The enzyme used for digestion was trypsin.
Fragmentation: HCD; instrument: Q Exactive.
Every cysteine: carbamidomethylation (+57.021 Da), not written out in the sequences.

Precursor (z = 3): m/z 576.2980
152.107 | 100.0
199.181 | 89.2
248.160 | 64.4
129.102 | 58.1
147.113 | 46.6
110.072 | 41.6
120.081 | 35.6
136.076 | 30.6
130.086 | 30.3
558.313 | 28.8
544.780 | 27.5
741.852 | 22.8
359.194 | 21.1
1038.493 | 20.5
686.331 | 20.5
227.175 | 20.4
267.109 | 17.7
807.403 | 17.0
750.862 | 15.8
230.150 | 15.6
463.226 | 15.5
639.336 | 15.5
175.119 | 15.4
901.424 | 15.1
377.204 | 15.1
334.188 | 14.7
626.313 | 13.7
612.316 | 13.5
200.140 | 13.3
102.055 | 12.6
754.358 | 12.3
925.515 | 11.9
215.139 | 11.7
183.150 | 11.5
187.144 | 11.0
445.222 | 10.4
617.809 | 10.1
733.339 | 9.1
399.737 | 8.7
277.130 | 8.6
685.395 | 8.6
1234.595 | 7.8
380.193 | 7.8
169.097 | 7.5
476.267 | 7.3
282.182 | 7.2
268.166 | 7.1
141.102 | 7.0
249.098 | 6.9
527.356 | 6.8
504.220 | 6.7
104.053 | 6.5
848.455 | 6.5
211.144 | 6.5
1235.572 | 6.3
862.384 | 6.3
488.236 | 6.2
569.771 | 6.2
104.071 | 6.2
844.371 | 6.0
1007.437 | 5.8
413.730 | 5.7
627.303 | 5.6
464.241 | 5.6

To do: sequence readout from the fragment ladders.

Given a precursor m/z of 576.2980 and a charge of 3+, the neutral mass equals 1725.872 Da.

y series, read from the C-terminus, starting from water plus a proton (19.018):
y1 147.113: +128.095 = K
y2 248.160: +101.047 = T
y3 377.204: +129.044 = E
y4 476.267: +99.063 = V
y5 639.336: +163.069 = Y
y6 754.358: +115.022 = D
y7 901.424: +147.066 = F
y8 1038.493: +137.069 = H
y? 1234.595: +196.102 = a gap that could be P + V
How far from the last y ion to MH+? 492.28 = a stretch that the mass alone does not identify

Sequence with mass gaps: [gap 492.28][gap 196.102]HFDYVETK.

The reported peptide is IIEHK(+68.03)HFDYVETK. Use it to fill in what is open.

492.28 = IIEH (calculated 492.270)
196.102 = K(+68.03) (calculated 196.121)
Calculated mass 1725.873 Da; observed 1725.872 Da.

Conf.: almost certain, 99%
Assignments:
- y1, 147.113
- y2, 248.160
- y3, 377.204
- y4, 476.267
- y5, 639.336
- y6, 754.358
- y7, 901.424
- y8, 1038.493
- y9, 1234.595
- y9^2+, 617.809
- y10^2+, 686.331
- y11^2+, 750.862
- y12^2+, 807.403
- b2, 227.175
- b6^2+, 413.730
- b8^2+, 544.780
- b9^2+, 626.313
- y1-H2O, 129.102
- y1-NH3, 130.086
- y2-H2O, 230.150
- y3-H2O, 359.194
- y11-H2O^2+, 741.852
- a2, 199.181
- int(EH-H2O), 249.098
- int(EH), 267.109
- int(HK(+68.03)), 334.188
- int(IEH), 380.193
- Imm-E, 102.055
- Imm-H, 110.072
- Imm-F, 120.081
- Imm-Y, 136.076